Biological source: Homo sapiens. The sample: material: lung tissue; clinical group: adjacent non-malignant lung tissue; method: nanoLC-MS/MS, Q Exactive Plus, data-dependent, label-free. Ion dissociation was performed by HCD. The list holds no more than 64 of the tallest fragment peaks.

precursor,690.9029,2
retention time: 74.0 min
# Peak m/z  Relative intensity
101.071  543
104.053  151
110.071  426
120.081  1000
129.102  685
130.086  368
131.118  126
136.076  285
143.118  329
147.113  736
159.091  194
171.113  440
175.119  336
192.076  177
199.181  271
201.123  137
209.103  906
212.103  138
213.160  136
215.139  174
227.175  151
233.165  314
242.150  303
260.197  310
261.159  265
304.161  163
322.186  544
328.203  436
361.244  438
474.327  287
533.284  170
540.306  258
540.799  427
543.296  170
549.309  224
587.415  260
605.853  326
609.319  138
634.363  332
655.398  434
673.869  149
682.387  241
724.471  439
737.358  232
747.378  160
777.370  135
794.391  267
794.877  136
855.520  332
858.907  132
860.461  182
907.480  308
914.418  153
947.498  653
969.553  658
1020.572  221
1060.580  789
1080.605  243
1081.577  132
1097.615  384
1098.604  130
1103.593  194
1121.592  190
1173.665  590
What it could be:
1) LGLQNMHLLTLK (confidence 99%)
Modified residues: none | Chemical formula: C62H109N17O16S | Monoisotopic mass: 1379.7959 Da | Mass error: -3.4 ppm | Explained intensity: 52% | Bonds covered: 11 of 11 | Observed mass: 1379.791 Da
Peak labels: 101.071 [immonium Q]; 104.053 [immonium M]; 110.071 [immonium H]; 129.102 [y1-H2O]; 130.086 [y1-NH3]; 143.118 [a2]; 147.113 [y1]; 171.113 [b2]; 199.181 [internal-LL-CO]; 215.139 [internal-LT]; 227.175 [internal-LL]; 242.150 [internal-LQ]; 260.197 [y2]; 361.244 [y3]; 474.327 [y4]; 540.306 [y9-H2O++]; 540.799 [y9-NH3++]; 549.309 [y9++]; 587.415 [y5]; 605.853 [y10++]; 634.363 [y11++]; 682.387 [prec-NH3++]; 724.471 [y6]; 777.370 [b7-NH3]; 794.391 [b7]; 855.520 [y7]; 907.480 [b8]; 969.553 [y8]; 1020.572 [b9]; 1097.615 [y9]; 1103.593 [b10-H2O]